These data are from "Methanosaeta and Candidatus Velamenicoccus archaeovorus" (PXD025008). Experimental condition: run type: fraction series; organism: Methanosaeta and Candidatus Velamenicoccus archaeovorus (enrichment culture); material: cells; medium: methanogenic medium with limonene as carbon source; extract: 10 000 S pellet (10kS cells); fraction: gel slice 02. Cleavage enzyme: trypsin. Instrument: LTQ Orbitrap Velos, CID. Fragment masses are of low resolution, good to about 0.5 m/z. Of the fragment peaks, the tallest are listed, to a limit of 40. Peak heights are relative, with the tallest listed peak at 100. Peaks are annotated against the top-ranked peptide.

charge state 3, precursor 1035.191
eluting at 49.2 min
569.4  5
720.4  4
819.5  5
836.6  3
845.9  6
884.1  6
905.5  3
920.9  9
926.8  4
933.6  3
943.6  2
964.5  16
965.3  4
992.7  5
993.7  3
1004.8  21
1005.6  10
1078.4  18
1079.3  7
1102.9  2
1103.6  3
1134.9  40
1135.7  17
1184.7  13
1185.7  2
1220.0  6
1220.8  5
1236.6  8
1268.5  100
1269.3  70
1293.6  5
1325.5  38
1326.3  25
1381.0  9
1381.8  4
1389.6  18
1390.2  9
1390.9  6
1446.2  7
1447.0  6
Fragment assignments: 905.5 is y18++, 1004.8 is y20++ +PT, 1134.9 is y22++ +LM(ox), 1268.5 is y25++ +PAV, 845.9 is y25+++, 1325.5 is y26++ +N, 964.5 is y28+++ +IQ, 569.4 is b5, 836.6 is b8 +PAV, 1103.6 is y10-H2O, 720.4 is b7-NH3, 819.5 is b8-NH3, 1390.9 is b13-NH3, 1078.4 is y21++ or b10-H2O, 1389.6 is y27++ or b13-H2O
ID: NVIQNPAVLM(ox)PTLGSAASTTEPGETKGFEK
Reliability: 90%
Formula: C134H219N35O47S; Backbone bonds with an ion: 6 of 29; Measured neutral mass: 3102.551 Da